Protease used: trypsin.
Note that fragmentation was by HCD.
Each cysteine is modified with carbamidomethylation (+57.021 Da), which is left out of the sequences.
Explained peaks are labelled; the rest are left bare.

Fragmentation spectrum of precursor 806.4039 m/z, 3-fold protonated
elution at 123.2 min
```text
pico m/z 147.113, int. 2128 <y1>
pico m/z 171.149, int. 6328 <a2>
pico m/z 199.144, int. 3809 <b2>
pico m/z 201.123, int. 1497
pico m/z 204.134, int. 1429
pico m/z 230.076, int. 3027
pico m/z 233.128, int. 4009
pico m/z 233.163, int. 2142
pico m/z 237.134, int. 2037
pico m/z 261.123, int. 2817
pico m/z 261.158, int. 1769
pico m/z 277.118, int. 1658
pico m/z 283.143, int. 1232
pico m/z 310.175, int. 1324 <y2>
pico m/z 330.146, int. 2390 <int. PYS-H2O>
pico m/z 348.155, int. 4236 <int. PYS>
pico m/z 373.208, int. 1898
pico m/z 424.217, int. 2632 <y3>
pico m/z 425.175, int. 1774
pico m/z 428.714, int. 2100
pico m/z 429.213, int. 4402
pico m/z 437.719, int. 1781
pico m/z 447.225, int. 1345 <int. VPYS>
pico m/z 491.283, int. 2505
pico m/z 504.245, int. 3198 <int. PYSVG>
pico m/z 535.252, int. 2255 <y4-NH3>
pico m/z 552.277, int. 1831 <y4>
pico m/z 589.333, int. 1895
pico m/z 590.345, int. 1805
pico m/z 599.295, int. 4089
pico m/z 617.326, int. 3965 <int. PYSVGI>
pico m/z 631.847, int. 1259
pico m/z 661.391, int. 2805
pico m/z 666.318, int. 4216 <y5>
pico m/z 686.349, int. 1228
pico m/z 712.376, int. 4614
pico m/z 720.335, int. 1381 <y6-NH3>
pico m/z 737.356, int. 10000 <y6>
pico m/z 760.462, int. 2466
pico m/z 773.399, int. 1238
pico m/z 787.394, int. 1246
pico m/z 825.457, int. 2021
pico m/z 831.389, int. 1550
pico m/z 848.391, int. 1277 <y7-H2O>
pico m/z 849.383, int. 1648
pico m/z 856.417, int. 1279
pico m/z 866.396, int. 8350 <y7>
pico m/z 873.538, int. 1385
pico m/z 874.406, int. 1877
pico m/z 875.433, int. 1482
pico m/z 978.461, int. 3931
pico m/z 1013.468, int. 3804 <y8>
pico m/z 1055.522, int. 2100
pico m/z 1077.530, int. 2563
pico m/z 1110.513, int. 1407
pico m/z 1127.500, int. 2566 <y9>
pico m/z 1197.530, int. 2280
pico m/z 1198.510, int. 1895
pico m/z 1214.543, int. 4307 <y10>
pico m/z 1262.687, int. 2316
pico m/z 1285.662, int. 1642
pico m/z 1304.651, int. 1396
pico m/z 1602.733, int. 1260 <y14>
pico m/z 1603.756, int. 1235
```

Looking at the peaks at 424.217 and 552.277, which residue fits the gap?
For a gap of 128.060, the match is glutamine (Q), with residue mass 128.059.

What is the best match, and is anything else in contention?
1. VVPYSVGISTSLSNFEANQNYK (prob. 99%)

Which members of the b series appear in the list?
b2.

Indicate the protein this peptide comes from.
Isoleucine--tRNA ligase (ileS, Q6MKX0, Bdellovibrio bacteriovorus), residues 186 to 207.